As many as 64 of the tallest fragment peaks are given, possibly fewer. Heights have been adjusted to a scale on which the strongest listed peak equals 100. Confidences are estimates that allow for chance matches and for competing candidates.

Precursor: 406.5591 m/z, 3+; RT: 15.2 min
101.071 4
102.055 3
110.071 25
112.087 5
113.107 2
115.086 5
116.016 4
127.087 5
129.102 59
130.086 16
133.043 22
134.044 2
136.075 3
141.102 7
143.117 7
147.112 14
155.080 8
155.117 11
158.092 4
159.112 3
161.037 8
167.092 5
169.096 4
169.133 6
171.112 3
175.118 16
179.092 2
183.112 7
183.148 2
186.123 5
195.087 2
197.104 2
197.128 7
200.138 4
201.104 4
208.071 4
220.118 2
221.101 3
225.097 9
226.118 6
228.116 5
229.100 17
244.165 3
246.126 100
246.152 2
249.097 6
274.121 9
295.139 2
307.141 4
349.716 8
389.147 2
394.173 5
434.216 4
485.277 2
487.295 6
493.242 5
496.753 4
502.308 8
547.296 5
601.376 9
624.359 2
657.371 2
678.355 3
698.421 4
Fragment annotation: y1 +K = 147.11, y2 +C[Carbamidomethyl] = 307.14, y3 +S = 394.17, y4 +V = 493.24, y5 +K[Carbamidomethyl] = 678.36, y1-H2O = 129.10, y1-NH3 = 130.09, b4-NH3++ = 169.10, immonium C(cam) = 133.04, immonium C(cam) isotope = 134.04
Best match: KPGASVK[Carbamidomethyl]VSC[Carbamidomethyl]K, probability 0.25; [Carbamidomethyl]-KPGASVKVSC[Carbamidomethyl]K, probability 0.10

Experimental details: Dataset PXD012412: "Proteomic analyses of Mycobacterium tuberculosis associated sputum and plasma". Species in the dataset: Mycobacterium tuberculosis and Homo sapiens. Proteomic survey of sputum and blood plasma from people with active tuberculosis, latent tuberculosis and healthy individuals, aiming to find biomarkers that distinguish infection outcomes. Sample conditions: extract: FASP tryptic digest. Digestion of the proteins employed trypsin. Instrument used: Q Exactive. Fragmentation used: HCD.